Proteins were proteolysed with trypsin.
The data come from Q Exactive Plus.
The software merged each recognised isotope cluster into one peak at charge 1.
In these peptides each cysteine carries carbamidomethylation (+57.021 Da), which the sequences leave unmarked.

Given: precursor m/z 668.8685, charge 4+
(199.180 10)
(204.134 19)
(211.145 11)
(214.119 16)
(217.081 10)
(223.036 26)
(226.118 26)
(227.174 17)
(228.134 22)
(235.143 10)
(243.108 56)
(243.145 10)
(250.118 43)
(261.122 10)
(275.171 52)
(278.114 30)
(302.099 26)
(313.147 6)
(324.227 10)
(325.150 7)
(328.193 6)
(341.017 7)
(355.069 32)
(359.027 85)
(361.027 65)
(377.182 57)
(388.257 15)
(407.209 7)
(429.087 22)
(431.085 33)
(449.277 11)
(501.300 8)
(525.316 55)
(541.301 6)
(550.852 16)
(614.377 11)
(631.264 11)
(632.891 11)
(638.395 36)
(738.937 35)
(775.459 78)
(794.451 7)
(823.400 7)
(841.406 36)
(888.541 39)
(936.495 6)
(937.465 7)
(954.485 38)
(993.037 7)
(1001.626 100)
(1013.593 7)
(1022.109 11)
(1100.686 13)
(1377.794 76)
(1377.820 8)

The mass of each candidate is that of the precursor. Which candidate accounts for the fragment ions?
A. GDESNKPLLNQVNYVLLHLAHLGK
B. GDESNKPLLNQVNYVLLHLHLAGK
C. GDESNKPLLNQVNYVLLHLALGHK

B

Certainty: 99%
Explained peaks: 199.180 -> int. LL-CO | 204.134 -> y2 | 211.145 -> int. PL | 214.119 -> int. VN | 217.081 -> int. ES | 227.174 -> int. LL | 228.134 -> int. LN | 243.108 -> int. NQ | 243.145 -> int. NK | 250.118 -> int. NY-CO | 275.171 -> y3 | 278.114 -> int. NY | 302.099 -> b3 | 324.227 -> int. PLL | 377.182 -> int. VNY | 388.257 -> y4 | 525.316 -> y5 | 550.852 -> y10++ | 631.264 -> b6 | 638.395 -> y6 | 738.937 -> y13++ | 775.459 -> y7 | 794.451 -> y14-NH3++ | 823.400 -> b8-H2O | 841.406 -> b8 | 888.541 -> y8 | 937.465 -> b9-NH3 | 954.485 -> b9 | 1001.626 -> y9 | 1100.686 -> y10 | 1377.794 -> y12